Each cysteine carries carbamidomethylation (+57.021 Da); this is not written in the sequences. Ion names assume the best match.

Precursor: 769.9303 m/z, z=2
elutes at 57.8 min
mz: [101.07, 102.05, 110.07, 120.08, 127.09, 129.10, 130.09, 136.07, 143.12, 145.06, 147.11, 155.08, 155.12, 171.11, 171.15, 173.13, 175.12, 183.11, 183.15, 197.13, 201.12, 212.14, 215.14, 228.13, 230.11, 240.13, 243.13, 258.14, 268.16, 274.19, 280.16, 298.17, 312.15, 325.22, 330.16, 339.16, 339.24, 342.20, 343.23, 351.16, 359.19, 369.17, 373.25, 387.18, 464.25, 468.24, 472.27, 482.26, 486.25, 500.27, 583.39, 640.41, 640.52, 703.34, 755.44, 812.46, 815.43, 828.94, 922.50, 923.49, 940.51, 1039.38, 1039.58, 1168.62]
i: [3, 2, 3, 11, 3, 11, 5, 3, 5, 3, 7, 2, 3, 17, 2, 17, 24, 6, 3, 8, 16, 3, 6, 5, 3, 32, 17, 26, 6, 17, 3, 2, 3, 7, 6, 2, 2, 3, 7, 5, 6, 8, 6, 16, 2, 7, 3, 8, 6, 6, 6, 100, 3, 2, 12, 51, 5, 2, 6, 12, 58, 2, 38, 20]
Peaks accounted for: 640.41 y6, 940.51 y9, 812.46 y8, 1039.58 y10, 240.13 b3-H2O, 258.14 b3, 175.12 y1, 1168.62 y11, 173.13 SL-CO internal, 171.11 b2, 274.19 y2, 243.13 LE internal, 387.18 GSLE internal, 201.12 SL internal, 755.44 y7, 923.49 y9-NH3, 482.26 b5-H2O, 215.14 LE-CO internal, 373.25 y3, 330.16 SLE internal, 583.39 y5, 922.50 y9-H2O, 268.16 GPL internal, 183.11 SL-H2O internal, 500.27 b5, 143.12 a2, 228.13 VQ internal, 312.15 SLE-H2O internal, 472.27 a5, 101.07 imm Q, 127.09 GP-CO internal, 342.20 LEV internal, 145.06 GS internal, 155.08 GP internal, 102.05 imm E
Likeliest peptide: IGSLEVQGDGPLVVR (0.90)
Error: -0.2 ppm; Share of listed intensity explained: 81%; Bond coverage: 12 of 14

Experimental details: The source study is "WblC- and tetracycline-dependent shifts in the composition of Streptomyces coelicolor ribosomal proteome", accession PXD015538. Derived from Streptomyces coelicolor A3(2). YEME cultures treated with 0.25 µg/ml tetracycline for 2 h; 70S ribosomes purified by sucrose gradient, urea denatured, reduced, alkylated, trypsin digested, C18 cleaned; nanoLC C18 100 min gradient, Q Exactive HCD, label-free quantification in MaxQuant. Sample details: strain: A3(2); material: 70S ribosome fraction; genotype: wild type; treatment: untreated. For digestion, trypsin was used. Measured on Q Exactive (HCD).